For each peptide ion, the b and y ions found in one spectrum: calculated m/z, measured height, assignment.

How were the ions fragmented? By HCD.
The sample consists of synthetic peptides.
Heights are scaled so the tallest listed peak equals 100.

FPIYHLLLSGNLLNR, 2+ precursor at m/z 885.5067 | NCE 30
175.119 9 y1
245.128 23 b2
289.162 5 y2
358.213 18 b3
402.246 4 y3
515.330 3 y4
521.276 16 b4
625.372 32 y11^2+
628.345 2 b11^2+
629.373 4 y5
658.335 31 b5
686.394 28 y6
706.904 28 y12^2+
763.446 5 y13^2+
771.419 34 b6
773.426 60 y7
811.972 37 y14^2+
884.503 26 b7
886.510 66 y8
997.587 15 b8
999.595 100 y9
1084.619 7 b9
1112.679 78 y10
1249.738 62 y11
1255.683 1 b11
1368.767 3 b12
1412.801 29 y12
1481.851 1 b13
1525.885 13 y13

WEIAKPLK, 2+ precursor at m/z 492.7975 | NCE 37
147.113 26 y1
260.197 10 y2
316.129 27 b2
335.237 1 y6^2+
357.250 100 y3
429.213 2 b3
485.345 12 y4
500.250 1 b4
556.382 14 y5
669.466 27 y6
725.398 1 b6
798.508 17 y7
838.482 1 b7

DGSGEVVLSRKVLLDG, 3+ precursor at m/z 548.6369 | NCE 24
173.056 30 b2
191.066 7 y2
260.088 15 b3
304.150 3 y3
317.109 2 b4
444.269 2 y8^2+
446.152 3 b5
500.811 10 y9^2+
516.303 5 y5
550.345 29 y10^2+
599.880 56 y11^2+
664.401 27 y12^2+
692.912 100 y13^2+
727.422 9 b14^2+
736.428 79 y14^2+
764.938 10 y15^2+

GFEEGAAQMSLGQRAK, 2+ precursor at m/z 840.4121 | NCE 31
205.097 42 b2
334.140 22 b3
374.251 6 y3
463.182 6 b4
502.310 5 y4
545.295 5 y10^2+
559.331 45 y5
580.814 14 y11^2+
591.241 14 b6
609.325 34 y12^2+
662.278 24 b7
672.415 22 y6
673.846 31 y13^2+
738.367 28 y14^2+
759.447 62 y7
790.337 5 b8
811.901 14 y15^2+
890.488 67 y8
1018.546 68 y9
1089.583 100 y10
1160.620 26 y11
1217.642 62 y12
1346.685 18 y13